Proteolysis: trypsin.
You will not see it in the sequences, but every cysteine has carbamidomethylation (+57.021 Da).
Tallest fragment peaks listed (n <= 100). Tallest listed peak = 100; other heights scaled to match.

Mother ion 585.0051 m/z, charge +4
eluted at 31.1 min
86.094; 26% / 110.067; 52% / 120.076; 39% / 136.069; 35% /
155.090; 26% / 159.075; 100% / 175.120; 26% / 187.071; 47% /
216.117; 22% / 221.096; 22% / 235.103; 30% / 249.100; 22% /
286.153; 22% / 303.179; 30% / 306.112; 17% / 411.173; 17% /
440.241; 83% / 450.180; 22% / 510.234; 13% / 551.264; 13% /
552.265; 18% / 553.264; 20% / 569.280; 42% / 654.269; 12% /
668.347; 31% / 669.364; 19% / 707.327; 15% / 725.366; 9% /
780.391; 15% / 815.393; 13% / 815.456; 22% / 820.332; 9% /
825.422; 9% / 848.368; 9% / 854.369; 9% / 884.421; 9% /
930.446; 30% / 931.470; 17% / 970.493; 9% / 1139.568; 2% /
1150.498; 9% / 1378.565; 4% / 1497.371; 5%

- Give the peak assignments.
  [(175.12, "y1"), (303.18, "y2"), (440.24, "y3"), (569.28, "y4"), (668.35, "y5"), (930.45, "y7"), (187.07, "b2"), (854.37, "b9"), (286.15, "y2-NH3"), (551.26, "y4-H2O"), (552.27, "y4-NH3"), (159.08, "a2"), (221.10, "int. GY")]

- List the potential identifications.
  DAASVHGESGM(+15.99)EGYDFVEHQR
Chance of being right: 99%
Next best: none in contention

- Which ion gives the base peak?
  m/z 159.075 is labelled a2, which refers to the first 2 residues (DA), charge 1+, minus CO.

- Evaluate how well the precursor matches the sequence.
  Compared with the calculated m/z (585.0014), the error amounts to +6.4 ppm.